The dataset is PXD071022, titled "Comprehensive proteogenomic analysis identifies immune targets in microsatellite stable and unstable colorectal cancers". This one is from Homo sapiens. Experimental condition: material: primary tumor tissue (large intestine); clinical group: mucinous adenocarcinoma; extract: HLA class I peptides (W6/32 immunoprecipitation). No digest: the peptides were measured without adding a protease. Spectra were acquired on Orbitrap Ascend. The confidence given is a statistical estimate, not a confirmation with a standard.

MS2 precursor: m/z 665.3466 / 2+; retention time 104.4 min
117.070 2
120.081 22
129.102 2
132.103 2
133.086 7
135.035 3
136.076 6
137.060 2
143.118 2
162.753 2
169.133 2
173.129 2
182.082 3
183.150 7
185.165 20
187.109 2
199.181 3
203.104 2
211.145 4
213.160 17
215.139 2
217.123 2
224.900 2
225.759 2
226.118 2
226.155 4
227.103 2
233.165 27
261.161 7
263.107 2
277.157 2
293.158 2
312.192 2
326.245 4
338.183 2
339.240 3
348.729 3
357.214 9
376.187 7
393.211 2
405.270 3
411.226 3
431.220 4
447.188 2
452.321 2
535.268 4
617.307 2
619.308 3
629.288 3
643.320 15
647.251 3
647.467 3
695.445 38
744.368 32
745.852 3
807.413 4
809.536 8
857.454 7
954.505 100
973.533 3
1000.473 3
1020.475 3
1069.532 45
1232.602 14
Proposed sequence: FLDPITGTFRY [almost certain]
Formula: C64H92N14O17 | Precursor error: +1.6 ppm | Bond coverage: 7 of 10 | Taxon: Homo sapiens | Observed mass: 1328.679 Da | Order not shown by the fragments: F1-L2, G7-F9
Explained peaks: 182.082 y1, 338.183 y2, 643.320 y5, 744.368 y6, 857.454 y7, 954.505 y8, 1069.532 y9, 535.268 y9 2+, 261.161 b2, 376.187 b3, 233.165 a2, 183.150 internal-PI-CO, 211.145 internal-PI, 215.139 internal-IT, 312.192 internal-PIT, 120.081 immonium F, 136.076 immonium Y